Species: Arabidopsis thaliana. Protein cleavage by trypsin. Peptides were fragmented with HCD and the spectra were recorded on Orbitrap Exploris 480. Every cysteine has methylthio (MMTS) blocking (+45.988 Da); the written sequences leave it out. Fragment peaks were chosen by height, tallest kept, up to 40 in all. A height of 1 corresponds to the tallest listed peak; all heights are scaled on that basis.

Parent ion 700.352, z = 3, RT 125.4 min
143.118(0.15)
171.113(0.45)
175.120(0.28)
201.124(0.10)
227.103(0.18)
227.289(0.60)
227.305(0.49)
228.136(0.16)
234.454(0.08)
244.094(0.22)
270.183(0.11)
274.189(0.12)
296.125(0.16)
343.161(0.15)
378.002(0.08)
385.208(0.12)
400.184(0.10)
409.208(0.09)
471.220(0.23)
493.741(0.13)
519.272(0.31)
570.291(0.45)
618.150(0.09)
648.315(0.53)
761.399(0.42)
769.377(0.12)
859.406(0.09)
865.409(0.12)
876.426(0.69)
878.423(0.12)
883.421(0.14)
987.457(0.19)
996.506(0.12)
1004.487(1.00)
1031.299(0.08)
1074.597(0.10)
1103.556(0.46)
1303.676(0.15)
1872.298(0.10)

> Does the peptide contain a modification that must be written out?
No reportable modification.

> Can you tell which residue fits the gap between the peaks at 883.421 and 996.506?
A gap of 113.085 fits leucine or isoleucine (L/I), residue mass 113.084.

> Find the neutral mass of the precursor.
The calculation (m/z − 1.00728) × 3 returns 2098.034 Da.

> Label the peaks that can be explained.
175.120 y(1) +R; 274.189 y(2) +V; 519.272 y(4) +NM; 648.315 y(5) +E; 761.399 y(6) +I; 876.426 y(7) +D; 1004.487 y(8) +Q; 1103.556 y(9) +V; 1303.676 y(11) +SI; 171.113 b(2) +VA; 270.183 b(3) +V; 385.208 b(4) +D; 570.291 b(6) +GQ; 883.421 b(9) +PES; 996.506 b(10) +I; 859.406 y(7)-NH3; 987.457 y(8)-NH3; 493.741 y(8)-H2O 2+; 865.409 b(9)-H2O; 143.118 a(2); 201.124 int. SI; 227.103 int. PE; 228.136 int. VQ; 244.094 int. QD; 343.161 int. VQD; 400.184 int. VDGQ

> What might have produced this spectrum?
VAVDGQPESIVQDIENMVR
Estimated confidence: 99%
Other candidates: none in contention

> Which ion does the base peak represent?
The peak at m/z 1004.487 is y(8): the last 8 residues (QDIENMVR), charge 1+.

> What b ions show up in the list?
b2, b3, b4, b6, b9 and b10.